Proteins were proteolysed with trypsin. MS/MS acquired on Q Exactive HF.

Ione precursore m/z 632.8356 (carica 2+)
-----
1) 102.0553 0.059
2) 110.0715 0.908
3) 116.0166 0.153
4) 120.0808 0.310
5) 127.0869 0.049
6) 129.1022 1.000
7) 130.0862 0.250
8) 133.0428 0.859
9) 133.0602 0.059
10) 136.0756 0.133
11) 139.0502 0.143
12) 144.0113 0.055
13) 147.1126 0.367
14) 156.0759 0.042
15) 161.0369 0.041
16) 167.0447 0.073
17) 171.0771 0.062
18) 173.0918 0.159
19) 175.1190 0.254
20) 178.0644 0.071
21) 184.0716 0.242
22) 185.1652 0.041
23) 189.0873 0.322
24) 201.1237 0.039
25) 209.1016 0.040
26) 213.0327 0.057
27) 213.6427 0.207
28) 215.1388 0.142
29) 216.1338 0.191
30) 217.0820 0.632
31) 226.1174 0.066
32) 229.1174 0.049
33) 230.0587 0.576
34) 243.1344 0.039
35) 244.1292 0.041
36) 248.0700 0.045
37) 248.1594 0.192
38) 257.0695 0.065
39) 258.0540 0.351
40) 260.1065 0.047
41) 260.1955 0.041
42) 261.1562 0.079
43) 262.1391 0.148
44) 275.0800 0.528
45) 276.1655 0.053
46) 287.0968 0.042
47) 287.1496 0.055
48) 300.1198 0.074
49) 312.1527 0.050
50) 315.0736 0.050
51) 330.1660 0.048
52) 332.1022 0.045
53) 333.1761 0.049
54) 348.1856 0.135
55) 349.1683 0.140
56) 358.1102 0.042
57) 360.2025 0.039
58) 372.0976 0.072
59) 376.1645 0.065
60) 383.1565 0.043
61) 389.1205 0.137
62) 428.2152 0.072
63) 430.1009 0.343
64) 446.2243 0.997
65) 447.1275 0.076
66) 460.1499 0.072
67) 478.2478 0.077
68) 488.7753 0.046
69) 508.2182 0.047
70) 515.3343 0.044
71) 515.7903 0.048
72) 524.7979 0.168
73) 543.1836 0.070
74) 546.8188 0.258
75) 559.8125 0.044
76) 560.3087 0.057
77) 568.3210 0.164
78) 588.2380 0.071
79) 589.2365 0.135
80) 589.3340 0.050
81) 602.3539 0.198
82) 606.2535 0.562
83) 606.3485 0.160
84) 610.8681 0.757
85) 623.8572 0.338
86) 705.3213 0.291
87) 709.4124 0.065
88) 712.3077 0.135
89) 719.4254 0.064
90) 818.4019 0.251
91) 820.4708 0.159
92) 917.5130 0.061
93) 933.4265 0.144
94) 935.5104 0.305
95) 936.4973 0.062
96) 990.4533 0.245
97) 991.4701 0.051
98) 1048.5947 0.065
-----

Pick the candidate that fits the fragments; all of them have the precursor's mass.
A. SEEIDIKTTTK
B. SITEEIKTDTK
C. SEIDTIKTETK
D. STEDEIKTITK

Answer: C
For the b and y ions, the match counts are 5 for A, 3 for B, 11 for C and 3 for D.

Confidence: 0.99
Peaks accounted for:
147.1126,y1
248.1594,y2
478.2478,y4
606.3485,y5
719.4254,y6
820.4708,y7
935.5104,y8
1048.5947,y9
524.7979,y9++
217.0820,b2
330.1660,b3
129.1022,y1-H2O
130.0862,y1-NH3
515.7903,y9-H2O++
312.1527,b3-H2O
189.0873,a2
102.0553,imm(E)
Looks chimeric with: C(cam)NGDLVC(cam)PSDK (2+), giving y2 262.1391, b2 275.0800, b3 332.1022, y4 446.2243, b4 447.1275, y5 606.2535, y6 705.3213, y7 818.4019, y9 990.4533